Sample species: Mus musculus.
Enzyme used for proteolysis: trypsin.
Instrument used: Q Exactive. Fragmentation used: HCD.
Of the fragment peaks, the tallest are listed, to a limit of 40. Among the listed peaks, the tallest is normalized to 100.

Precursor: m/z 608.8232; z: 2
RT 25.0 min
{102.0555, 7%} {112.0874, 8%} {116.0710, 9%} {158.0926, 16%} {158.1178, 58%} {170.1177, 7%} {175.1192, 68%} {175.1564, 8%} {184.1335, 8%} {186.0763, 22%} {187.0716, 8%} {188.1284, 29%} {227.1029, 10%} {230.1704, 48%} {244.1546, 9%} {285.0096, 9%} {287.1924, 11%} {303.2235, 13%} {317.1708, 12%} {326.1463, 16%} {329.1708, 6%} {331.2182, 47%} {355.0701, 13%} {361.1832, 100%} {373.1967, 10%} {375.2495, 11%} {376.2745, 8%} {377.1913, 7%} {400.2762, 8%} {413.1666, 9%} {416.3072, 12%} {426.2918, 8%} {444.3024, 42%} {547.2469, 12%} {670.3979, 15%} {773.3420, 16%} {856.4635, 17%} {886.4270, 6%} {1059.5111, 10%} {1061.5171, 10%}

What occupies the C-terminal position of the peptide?
R, arginine.

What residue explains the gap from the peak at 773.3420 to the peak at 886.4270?
Taking the difference yields 113.0850, in agreement with leucine or isoleucine (L/I), residue mass 113.0841.

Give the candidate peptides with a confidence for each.
[+229.1629]-TLPEADGER
Match probability: 99%
Close rivals: none

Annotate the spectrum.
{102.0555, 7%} [immonium E] {112.0874, 8%} [immonium R-17] {116.0710, 9%} [?] {158.0926, 16%} [y1-17] {158.1178, 58%} [?] {170.1177, 7%} [?] {175.1192, 68%} [y1] {175.1564, 8%} [?] {184.1335, 8%} [?] {186.0763, 22%} [?] {187.0716, 8%} [AD internal] {188.1284, 29%} [?] {227.1029, 10%} [PE internal] {230.1704, 48%} [whole tag] {244.1546, 9%} [?] {285.0096, 9%} [?] {287.1924, 11%} [?] {303.2235, 13%} [a1] {317.1708, 12%} [?] {326.1463, 16%} [?] {329.1708, 6%} [?] {331.2182, 47%} [b1] {355.0701, 13%} [?] {361.1832, 100%} [y3] {373.1967, 10%} [?] {375.2495, 11%} [?] {376.2745, 8%} [?] {377.1913, 7%} [?] {400.2762, 8%} [?] {413.1666, 9%} [PEAD internal] {416.3072, 12%} [a2] {426.2918, 8%} [b2-18] {444.3024, 42%} [b2] {547.2469, 12%} [y5] {670.3979, 15%} [b4] {773.3420, 16%} [y7] {856.4635, 17%} [b6] {886.4270, 6%} [y8] {1059.5111, 10%} [?] {1061.5171, 10%} [?]